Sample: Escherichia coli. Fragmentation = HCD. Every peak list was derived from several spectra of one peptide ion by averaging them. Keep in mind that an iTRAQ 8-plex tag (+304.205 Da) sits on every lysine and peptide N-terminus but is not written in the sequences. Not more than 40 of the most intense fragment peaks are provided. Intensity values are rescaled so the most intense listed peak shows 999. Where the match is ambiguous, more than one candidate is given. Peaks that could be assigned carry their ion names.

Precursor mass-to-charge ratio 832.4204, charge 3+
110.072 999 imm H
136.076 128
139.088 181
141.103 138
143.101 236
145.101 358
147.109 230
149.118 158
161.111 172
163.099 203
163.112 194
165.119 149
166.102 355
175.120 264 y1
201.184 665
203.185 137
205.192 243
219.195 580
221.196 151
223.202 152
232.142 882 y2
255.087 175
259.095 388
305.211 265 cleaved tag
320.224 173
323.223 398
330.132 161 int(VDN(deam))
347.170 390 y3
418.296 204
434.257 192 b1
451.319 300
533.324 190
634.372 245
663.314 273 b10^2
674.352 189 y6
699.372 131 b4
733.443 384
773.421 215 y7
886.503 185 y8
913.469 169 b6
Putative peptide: EAGHVDGPEEFHLVIVDN(deam)GR, 0.99
PTMs: deamidation on N18; Molecular formula: C102[13C]7H167N30[15N]O36; Bonds covered: 10 of 19; Source protein: Uncharacterized electron transport protein YkgF (ykgF, P77536); Species: Escherichia coli; Order not fixed by the main ion series: A2-H4, V5-D6, G7-E10, F11-H12, I15-D17